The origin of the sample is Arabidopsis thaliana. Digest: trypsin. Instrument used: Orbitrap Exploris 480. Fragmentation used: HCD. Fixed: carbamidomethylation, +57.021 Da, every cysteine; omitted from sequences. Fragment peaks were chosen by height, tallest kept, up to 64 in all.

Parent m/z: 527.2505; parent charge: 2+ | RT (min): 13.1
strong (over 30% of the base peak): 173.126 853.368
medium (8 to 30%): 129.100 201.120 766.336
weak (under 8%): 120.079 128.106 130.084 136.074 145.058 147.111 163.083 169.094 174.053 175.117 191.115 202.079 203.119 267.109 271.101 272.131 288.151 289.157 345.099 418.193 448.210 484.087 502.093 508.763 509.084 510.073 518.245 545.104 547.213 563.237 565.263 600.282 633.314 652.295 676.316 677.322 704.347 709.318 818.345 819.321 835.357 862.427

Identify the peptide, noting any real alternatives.
1. TVSGGSFENR | confident, 99%

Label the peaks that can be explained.
175.117: y1
289.157: y2
418.193: y3
565.263: y4
652.295: y5
709.318: y6
766.336: y7
853.368: y8
201.120: b2
288.151: b3
272.131: y2-NH3
835.357: y8-H2O
173.126: a2
145.058: internal SG
202.079: internal SGG
120.079: immonium F